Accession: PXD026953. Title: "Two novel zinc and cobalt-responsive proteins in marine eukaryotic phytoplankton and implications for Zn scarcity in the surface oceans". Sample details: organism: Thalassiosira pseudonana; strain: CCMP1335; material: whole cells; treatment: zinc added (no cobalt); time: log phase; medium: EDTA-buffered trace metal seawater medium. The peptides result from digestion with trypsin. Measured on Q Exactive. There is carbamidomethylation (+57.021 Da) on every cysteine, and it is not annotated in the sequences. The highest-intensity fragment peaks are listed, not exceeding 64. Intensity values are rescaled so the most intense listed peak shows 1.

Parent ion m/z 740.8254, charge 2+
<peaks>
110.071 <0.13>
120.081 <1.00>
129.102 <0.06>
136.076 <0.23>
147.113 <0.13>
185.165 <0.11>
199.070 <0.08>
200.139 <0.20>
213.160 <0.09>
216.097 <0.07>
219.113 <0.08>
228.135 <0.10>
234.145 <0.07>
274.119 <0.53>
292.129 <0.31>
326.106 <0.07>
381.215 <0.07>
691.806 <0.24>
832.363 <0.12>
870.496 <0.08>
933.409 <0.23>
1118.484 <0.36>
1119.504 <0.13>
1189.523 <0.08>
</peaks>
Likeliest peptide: GSFAGQTSGFCFSK
Estimated confidence: highly likely
Formula: C65H93N17O21S
Theoretical neutral mass: 1479.6453 Da
Intensity explained: 67%
Protein: Uncharacterized protein (THAPSDRAFT_8028, B8C872)
Stretches of unproven order: G1-F3, G5-Q6, S8-C11
Labelled peaks:
- 120.081: F immonium
- 129.102: y1-H2O
- 147.113: y1
- 219.113: FA internal
- 234.145: y2
- 274.119: b3-H2O
- 292.129: b3
- 381.215: y3
- 832.363: y7
- 933.409: y8
- 1118.484: y10
- 1189.523: y11